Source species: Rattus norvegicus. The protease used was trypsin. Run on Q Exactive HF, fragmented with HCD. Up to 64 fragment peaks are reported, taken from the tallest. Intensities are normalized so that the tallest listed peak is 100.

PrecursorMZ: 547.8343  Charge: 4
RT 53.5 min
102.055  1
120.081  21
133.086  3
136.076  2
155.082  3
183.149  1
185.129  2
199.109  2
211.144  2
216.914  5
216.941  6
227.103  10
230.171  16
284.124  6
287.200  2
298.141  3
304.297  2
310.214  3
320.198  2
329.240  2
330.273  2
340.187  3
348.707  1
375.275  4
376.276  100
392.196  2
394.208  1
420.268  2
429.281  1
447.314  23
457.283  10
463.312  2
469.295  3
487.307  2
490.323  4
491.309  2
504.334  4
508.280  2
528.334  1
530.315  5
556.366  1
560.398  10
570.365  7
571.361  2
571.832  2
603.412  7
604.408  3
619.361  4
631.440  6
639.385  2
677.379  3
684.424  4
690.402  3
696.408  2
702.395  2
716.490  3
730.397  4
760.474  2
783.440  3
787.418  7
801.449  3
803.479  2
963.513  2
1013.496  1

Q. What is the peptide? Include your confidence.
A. (tmt)-IFLLTNNNLLLADQK(tmt)
Match probability: 99%

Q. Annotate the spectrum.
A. y1 (376.276), y2 (504.334), y3 (619.361), y4 (690.402), y5 (803.479), b2 (490.323), b3 (603.412), b4 (716.490), y2-NH3 (487.307), int(LA) (185.129), imm(F) (120.081), cleaved tag (230.171)

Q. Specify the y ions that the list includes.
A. y1, y2, y3, y4 and y5.

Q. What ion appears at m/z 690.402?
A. The peak at m/z 690.402 is assigned to y4, which represents the last 4 residues (ADQK), charge 1+.

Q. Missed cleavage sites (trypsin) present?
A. Count: 0.